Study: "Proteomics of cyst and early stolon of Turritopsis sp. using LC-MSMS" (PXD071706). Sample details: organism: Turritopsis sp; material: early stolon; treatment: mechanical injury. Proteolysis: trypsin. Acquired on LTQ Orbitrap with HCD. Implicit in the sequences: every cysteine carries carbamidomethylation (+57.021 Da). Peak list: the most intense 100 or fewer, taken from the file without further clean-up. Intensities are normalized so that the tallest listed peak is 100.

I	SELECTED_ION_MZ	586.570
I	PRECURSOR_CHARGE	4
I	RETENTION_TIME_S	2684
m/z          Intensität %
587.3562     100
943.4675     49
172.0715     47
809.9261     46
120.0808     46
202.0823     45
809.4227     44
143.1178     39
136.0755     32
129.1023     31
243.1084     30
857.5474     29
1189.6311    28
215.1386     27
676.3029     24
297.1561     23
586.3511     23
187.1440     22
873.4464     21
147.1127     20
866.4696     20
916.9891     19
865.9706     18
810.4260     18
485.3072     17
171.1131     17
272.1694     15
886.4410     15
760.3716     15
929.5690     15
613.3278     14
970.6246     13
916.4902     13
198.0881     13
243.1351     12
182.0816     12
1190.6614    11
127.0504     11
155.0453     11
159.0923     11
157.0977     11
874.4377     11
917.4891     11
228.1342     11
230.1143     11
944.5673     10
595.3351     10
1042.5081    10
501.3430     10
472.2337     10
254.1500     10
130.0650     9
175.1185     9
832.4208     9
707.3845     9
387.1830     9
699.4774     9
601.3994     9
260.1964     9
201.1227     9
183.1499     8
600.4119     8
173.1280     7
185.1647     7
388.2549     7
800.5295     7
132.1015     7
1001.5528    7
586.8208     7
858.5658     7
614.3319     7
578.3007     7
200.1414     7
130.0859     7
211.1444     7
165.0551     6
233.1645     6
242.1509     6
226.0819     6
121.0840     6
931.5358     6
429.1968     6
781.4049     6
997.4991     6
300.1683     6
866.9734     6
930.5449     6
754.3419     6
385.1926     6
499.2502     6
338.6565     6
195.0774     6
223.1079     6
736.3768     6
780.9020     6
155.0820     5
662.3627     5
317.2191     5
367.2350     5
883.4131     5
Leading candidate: GNAVGLTLGFSHPVEHELPAGIK - near certain
Mods: none
Molecular formula: C106H167N29O31
Calculated monoisotopic mass: 2342.2383 Da
Intensity explained: 36%
Cleavages seen: 15 of 22
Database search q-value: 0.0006
Neutral mass: 2342.251 Da
Ion assignments: [(120.0808, "imm(F)"), (121.0840, "imm(F) iso1"), (129.1023, "y1-H2O"), (130.0859, "y1-NH3"), (147.1127, "y1"), (155.0453, "b2-NH3"), (172.0715, "b2"), (226.0819, "b3-NH3"), (228.1342, "int(AVG)"), (242.1509, "int(AGI)"), (243.1084, "b3"), (260.1964, "y2"), (317.2191, "y3"), (388.2549, "y4"), (485.3072, "y5"), (595.3351, "y11^2"), (613.3278, "b7"), (614.3319, "b7 iso1"), (707.3845, "y13^2"), (780.9020, "y14^2"), (781.4049, "y14^2 iso1"), (809.4227, "y15^2"), (809.9261, "y15^2 iso1"), (810.4260, "y15^2 iso2"), (865.9706, "y16^2"), (866.4696, "y16^2 iso1"), (866.9734, "y16^2 iso2"), (873.4464, "b17^2"), (916.4902, "y17^2"), (916.9891, "y17^2 iso1"), (917.4891, "y17^2 iso2"), (1001.5528, "y19^2")]